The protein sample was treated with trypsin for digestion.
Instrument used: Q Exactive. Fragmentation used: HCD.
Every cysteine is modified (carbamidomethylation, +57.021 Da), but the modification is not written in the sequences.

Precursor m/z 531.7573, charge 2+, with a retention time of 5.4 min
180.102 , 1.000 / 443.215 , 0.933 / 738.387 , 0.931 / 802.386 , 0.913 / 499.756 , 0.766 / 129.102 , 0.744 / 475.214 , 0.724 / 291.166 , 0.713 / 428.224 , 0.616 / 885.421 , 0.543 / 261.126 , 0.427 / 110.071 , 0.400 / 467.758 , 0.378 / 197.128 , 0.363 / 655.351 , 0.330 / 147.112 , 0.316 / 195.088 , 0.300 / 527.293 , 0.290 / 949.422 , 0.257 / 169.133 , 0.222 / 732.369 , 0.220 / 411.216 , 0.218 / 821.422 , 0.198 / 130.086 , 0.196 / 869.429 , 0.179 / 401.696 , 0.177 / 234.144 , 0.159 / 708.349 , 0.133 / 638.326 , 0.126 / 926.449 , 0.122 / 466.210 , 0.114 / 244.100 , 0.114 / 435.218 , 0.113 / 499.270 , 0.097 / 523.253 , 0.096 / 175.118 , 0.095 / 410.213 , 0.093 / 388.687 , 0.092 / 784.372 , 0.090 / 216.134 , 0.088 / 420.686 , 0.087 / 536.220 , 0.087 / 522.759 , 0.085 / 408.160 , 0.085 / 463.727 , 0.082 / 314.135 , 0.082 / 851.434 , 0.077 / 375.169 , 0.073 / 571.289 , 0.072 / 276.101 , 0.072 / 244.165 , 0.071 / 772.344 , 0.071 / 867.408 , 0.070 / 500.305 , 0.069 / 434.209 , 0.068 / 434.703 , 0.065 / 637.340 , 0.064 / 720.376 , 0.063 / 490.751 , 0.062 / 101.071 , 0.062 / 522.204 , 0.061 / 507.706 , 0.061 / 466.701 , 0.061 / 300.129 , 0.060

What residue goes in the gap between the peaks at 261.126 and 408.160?
The spacing of 147.034 matches methionine (M) with oxidation, whose residue mass is 147.035.

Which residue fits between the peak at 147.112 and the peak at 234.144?
Here the gap is 87.032, a match for serine (S) with its residue mass of 87.032.

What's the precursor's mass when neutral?
Neutral mass: 1061.500 Da; formula: (m/z − 1.00728) × 2.

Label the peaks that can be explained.
101.071: immonium Q, 110.071: immonium H, 129.102: y1-H2O, 130.086: y1-NH3, 147.112: y1, 195.088: int HG, 197.128: b2-CH4SO, 216.134: y2-H2O, 234.144: y2, 261.126: b2, 276.101: int M[+15.9949]Q, 291.166: y3, 375.169: int M[+15.9949]QV, 401.696: y7++, 408.160: b3, 410.213: y4-H2O, 428.224: y4, 443.215: y8-CH4SO++, 466.210: y8-H2O++, 466.701: y8-NH3++, 475.214: y8++, 499.756: precursor-CH4SO++, 522.204: int M[+15.9949]M[+15.9949]QV, 527.293: y5, 536.220: b4, 571.289: b5-CH4SO, 637.340: y6-H2O, 638.326: y6-NH3, 655.351: y6, 708.349: b6-CH4SO, 738.387: y7-CH4SO, 772.344: b6, 784.372: y7-H2O, 802.386: y7, 885.421: y8-CH4SO, 949.422: y8

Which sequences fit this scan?
IM[+15.9949]M[+15.9949]QVHGSK (prob. 0.99)

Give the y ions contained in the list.
y1, y2, y3, y4, y5, y6, y7 and y8.

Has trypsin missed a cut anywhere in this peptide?
None present.

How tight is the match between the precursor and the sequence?
By calculation the m/z is 531.7572, which means an error of +0.2 ppm.